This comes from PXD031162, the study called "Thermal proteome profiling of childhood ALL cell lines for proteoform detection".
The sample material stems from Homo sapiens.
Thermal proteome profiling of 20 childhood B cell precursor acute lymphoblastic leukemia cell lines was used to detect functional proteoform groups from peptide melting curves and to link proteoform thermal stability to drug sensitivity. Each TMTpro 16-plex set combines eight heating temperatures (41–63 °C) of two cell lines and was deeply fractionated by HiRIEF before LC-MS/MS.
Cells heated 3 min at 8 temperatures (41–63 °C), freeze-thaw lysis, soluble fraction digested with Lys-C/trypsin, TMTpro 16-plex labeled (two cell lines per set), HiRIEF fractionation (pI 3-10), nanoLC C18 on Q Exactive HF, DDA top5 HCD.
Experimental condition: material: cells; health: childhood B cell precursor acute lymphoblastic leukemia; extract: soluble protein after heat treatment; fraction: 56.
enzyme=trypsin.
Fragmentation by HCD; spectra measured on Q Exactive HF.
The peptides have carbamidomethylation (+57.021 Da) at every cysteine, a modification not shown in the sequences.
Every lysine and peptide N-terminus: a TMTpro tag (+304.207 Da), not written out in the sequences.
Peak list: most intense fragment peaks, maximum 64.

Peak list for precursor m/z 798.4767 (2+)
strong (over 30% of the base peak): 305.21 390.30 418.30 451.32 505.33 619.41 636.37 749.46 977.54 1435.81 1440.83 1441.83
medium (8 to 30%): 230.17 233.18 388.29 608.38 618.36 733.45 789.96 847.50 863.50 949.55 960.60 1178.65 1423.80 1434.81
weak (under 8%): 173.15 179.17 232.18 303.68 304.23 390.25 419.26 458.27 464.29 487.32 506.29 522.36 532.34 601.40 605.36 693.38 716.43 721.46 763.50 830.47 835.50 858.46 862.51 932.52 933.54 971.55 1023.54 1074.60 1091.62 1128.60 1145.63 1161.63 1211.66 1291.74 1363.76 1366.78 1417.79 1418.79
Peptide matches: {"ISMINNPAK": "99%"}
PTMs: only the fixed ones; Error: +1.7 ppm; Share of listed intensity explained: 68%; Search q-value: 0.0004; Protein's organism: Homo sapiens; Observed mass: 1594.939 Da; Residues whose order the peaks leave open: none
Peaks accounted for:
305.21: whole tag
390.30: a1
418.30: b1
451.32: y1
487.32: b2-H2O
505.33: b2
522.36: y2
601.40: y3-H2O
608.38: a3
618.36: b3-H2O
619.41: y3
636.37: b3
716.43: y4-NH3
721.46: a4
733.45: y4
749.46: b4
789.96: prec-NH3²⁺
830.47: y5-NH3
835.50: a5
847.50: y5
863.50: b5
949.55: a6
977.54: b6
1074.60: b7
1091.62: y7
1128.60: b8-NH3
1145.63: b8
1161.63: y8-NH3
1178.65: y8